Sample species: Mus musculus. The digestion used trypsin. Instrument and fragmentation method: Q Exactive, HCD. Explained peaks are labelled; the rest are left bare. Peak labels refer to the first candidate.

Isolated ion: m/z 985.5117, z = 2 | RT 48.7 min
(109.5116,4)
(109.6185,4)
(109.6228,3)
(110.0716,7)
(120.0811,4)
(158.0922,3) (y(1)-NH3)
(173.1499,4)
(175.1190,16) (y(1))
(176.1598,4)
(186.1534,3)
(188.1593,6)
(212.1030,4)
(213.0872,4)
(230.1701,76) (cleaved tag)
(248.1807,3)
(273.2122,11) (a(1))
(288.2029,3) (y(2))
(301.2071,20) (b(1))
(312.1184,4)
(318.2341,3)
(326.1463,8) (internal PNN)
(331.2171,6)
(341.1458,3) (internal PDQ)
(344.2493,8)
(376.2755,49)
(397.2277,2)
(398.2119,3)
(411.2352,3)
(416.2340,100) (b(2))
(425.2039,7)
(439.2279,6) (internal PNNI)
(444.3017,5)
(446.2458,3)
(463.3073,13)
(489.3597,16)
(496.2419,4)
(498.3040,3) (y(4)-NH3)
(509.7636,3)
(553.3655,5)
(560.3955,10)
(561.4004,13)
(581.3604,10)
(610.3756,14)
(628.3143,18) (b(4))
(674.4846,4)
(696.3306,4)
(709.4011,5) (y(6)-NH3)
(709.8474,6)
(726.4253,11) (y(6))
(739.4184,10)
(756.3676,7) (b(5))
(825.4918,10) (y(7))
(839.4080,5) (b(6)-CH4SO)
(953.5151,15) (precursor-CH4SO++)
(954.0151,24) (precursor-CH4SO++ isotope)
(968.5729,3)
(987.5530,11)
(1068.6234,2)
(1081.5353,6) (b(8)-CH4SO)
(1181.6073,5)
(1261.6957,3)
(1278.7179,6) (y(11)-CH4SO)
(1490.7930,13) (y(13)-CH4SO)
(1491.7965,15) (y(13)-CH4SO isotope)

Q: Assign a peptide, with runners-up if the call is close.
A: {"[TMT6plex]-ADPDQM[Oxidation]IEVPNNIIR": 0.99}